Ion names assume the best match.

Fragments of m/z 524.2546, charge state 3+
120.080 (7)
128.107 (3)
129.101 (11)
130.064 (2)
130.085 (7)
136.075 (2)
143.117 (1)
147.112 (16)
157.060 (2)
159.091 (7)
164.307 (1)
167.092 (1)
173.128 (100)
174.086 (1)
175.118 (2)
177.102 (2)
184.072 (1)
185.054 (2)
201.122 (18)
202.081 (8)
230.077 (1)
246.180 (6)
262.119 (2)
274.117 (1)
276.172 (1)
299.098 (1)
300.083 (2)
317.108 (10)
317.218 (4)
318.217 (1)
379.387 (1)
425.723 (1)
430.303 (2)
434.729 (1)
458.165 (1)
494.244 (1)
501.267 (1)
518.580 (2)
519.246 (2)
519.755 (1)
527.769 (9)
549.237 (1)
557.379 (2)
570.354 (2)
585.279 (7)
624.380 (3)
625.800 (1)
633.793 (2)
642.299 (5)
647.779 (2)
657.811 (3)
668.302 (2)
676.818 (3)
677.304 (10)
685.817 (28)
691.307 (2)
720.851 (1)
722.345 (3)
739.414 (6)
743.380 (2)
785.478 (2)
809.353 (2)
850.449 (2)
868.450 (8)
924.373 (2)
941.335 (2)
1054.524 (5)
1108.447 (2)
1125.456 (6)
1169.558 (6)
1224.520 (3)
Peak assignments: y1 = 147.112 | y2 = 246.180 | y3 = 317.218 | y4 = 430.303 | y5 = 624.380 | y6 = 739.414 | y7 = 868.450 | y7^2 = 434.729 | y8 = 1054.524 | y8^2 = 527.769 | y9 = 1169.558 | y9^2 = 585.279 | y10^2 = 642.299 | y11^2 = 685.817 | b2 = 201.122 | y1-H2O = 129.101 | y1-NH3 = 130.085 | y7-H2O = 850.449 | y7-H2O^2 = 425.723 | y8-NH3^2 = 519.246 | y10-NH3^2 = 633.793 | y11-H2O^2 = 676.818 | y11-NH3^2 = 677.304 | a2 = 173.128 | parent-NH3^3 = 518.580 | int(SN-CO) = 174.086 | int(SN-H2O) = 184.072 | int(SN) = 202.081 | int(ND) = 230.077 | int(SND-H2O) = 299.098 | int(SND) = 317.108 | imm(W) = 159.091
Ranked matches:
1. SLSNDWEDH[+57.0215]LAVK	0.85
Modifications: carbamidomethylation on H9
Elemental formula: C68H103N19O24
Monoisotopic mass: 1569.7423 Da
Precursor error: -0.2 ppm
Cleavages seen: 11 of 12
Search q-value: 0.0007
Protein: Heat shock protein 90 (hsp-90, Q18688)
Measured neutral mass: 1569.742 Da
Order not shown by the fragments: S1-L2

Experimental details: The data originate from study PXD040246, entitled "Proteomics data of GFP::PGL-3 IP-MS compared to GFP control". The sample comes from Caenorhabditis elegans. The sample: material: embryos; treatment: heat stress (26 °C); extract: GFP-Trap immunoprecipitation. Protein cleavage by trypsin. Instrument = Orbitrap Exploris 480; fragmentation = HCD.